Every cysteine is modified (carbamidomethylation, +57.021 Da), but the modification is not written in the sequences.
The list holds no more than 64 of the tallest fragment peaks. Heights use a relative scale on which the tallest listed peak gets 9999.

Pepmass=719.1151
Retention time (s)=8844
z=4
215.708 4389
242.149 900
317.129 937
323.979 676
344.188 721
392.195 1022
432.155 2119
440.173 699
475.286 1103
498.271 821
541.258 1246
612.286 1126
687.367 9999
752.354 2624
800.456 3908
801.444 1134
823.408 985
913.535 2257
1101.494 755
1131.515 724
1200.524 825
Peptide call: QLAANMATAMGAWVCGVDLIIPDTNLK (90%)
PTMs: only the fixed ones
Monoisotopic mass: 2872.4285 Da
Mass error: +1.0 ppm
Share of listed intensity explained: 66%
Bond coverage: 7 of 26
Protein: Glutathione biosynthesis bifunctional protein GshAB (gshAB, Q8DW15)
Residues: 679-705
Organism: Streptococcus mutans
Identified fragments: 242.15: b2, 317.13: internal ANM, 344.19: y6(2+), 432.16: internal CGVD, 475.29: y4, 498.27: b5, 541.26: internal PDTNL, 612.29: b6-17, 687.37: y6, 800.46: y7, 913.54: y8, 1131.52: b12

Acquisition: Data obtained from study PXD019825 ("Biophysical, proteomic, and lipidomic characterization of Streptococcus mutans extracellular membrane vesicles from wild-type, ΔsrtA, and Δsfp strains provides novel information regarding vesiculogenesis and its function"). Sampled organism(s): Streptococcus mutans serotype C. Recorded for this sample: material: cytoplasmic membrane; medium: Terleckyj defined medium; genotype: srtA deletion. Peptides were produced with trypsin as the protease. Instrument used: Q Exactive HF.